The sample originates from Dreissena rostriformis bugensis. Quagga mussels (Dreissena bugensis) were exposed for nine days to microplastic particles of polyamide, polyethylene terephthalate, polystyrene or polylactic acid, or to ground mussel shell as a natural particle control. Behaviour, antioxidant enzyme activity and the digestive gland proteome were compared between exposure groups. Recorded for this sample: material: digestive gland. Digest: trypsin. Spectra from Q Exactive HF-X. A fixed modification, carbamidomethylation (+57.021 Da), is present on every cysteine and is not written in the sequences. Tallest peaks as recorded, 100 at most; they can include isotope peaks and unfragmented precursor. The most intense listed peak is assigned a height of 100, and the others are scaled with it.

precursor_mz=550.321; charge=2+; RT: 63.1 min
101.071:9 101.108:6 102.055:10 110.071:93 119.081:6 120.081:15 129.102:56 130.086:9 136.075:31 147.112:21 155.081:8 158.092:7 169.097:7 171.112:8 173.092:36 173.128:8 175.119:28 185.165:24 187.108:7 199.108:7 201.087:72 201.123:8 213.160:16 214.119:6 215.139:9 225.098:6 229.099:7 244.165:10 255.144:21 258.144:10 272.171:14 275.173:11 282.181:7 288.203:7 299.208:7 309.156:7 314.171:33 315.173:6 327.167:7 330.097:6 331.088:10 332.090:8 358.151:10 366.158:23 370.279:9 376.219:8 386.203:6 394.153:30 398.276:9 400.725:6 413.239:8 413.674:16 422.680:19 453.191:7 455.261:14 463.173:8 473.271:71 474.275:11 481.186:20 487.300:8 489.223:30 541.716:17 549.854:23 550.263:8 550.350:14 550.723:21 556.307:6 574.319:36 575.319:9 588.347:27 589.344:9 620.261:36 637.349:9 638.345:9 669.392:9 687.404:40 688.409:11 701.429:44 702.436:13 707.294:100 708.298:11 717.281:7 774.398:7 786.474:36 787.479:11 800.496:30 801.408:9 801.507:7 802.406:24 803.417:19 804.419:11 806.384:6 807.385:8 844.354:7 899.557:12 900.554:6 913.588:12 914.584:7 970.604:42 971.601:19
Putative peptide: AEIVLTPTQK
Confidence in the match: 99%
PTMs: none
Explained intensity: 34%
Backbone bonds with an ion: 8 of 9
Matched peaks:
y1	147.112
y2	275.173
y3	376.219
y4	473.271
y5	574.319
y6	687.404
y7	786.474
y8	899.557
b2	201.087
b3	314.171
b4	413.239
y1-H2O	129.102
y1-NH3	130.086
y2-NH3	258.144
y4-H2O	455.261
y5-H2O	556.307
y6-H2O	669.392
a2	173.092
int(PTQ-H2O)	309.156
int(PTQ)	327.167
immonium Q	101.071
immonium K	101.108
immonium E	102.055
b3 isotope	315.173
y4 isotope	474.275
y5 isotope	575.319
y6 isotope	688.409
y7 isotope	787.479
y8 isotope	900.554